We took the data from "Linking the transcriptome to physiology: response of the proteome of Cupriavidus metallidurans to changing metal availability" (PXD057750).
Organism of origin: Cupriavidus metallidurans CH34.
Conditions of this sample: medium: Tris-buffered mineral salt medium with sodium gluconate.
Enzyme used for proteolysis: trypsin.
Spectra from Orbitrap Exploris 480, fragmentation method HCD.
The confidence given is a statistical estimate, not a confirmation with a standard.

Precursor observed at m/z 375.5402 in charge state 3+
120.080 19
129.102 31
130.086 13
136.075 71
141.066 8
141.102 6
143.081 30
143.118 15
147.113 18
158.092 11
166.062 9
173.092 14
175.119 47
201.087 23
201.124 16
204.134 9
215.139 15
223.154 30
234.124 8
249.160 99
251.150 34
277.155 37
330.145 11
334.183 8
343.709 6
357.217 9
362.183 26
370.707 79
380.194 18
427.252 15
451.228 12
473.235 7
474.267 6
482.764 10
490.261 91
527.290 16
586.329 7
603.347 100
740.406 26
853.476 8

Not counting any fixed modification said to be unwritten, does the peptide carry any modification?
Yes, report deamidation on N7.

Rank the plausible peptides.
#1 AAELHIN(+0.98)TVR: very likely, 85%
#2 another sequence or form: long shot, 15%

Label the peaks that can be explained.
603.347 [y5] | 490.261 [y4] | 370.707 [y6^2+] | 175.119 [y1] | 251.150 [int(LH)] | 143.081 [b2] | 223.154 [int(LH-CO)] | 740.406 [y6] | 362.183 [int(ELH-H2O)] | 201.087 [int(AE)] | 380.194 [int(ELH)] | 201.124 [int(TV)] | 527.290 [y9^2+] | 427.252 [y7^2+] | 173.092 [int(AE-CO)] | 451.228 [int(AELH)] | 158.092 [y1-NH3] | 482.764 [y8-H2O^2+] | 473.235 [y4-NH3] | 586.329 [y5-NH3]

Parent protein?
Extra-cytoplasmic Solute Receptor (bug, Q1LQ62), residues 139 to 148.